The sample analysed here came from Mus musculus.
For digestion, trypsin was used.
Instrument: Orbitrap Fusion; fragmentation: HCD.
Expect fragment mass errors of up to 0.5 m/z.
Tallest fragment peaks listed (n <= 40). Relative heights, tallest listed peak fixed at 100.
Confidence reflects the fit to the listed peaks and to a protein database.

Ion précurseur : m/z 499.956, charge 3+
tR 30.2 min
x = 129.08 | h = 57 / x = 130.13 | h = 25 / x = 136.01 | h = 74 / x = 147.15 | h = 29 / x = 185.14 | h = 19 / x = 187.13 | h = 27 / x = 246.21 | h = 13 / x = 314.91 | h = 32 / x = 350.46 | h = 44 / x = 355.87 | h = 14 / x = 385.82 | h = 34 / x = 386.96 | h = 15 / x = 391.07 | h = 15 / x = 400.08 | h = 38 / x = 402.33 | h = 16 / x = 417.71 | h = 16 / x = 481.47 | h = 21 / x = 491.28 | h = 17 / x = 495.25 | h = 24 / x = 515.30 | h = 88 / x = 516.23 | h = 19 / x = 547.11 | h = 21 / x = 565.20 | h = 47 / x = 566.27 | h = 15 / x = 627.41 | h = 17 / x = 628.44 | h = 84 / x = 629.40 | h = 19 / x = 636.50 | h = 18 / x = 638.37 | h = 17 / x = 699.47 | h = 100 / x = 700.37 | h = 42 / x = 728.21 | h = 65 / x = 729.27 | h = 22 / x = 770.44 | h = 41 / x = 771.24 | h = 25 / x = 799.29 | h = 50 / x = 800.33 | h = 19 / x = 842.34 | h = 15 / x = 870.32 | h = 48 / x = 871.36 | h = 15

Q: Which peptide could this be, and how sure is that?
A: SRYGTYAALLRVK
Reliability: high, 99%

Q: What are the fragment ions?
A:
- 129.08: y1-18
- 136.01: Imm-Y
- 147.15: y1
- 246.21: y2
- 314.91: y5^2
- 350.46: y6^2
- 385.82: y7^2
- 400.08: b7^2
- 402.33: y3
- 515.30: y4
- 516.23: y4 13C
- 547.11: b5-18
- 565.20: b5
- 566.27: b5 13C
- 628.44: y5
- 629.40: y5 13C
- 699.47: y6
- 700.37: y6 13C
- 728.21: b6
- 729.27: b6 13C
- 770.44: y7
- 771.24: y7 13C
- 799.29: b7
- 800.33: b7 13C
- 870.32: b8
- 871.36: b8 13C

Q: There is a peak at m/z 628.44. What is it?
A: At m/z 628.44: y5, corresponding to the last 5 residues (LLRVK), charge 1+.

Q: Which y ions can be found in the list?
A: y1, y2, y3, y4, y5, y6 and y7.

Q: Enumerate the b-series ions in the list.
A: b5, b6, b7 and b8.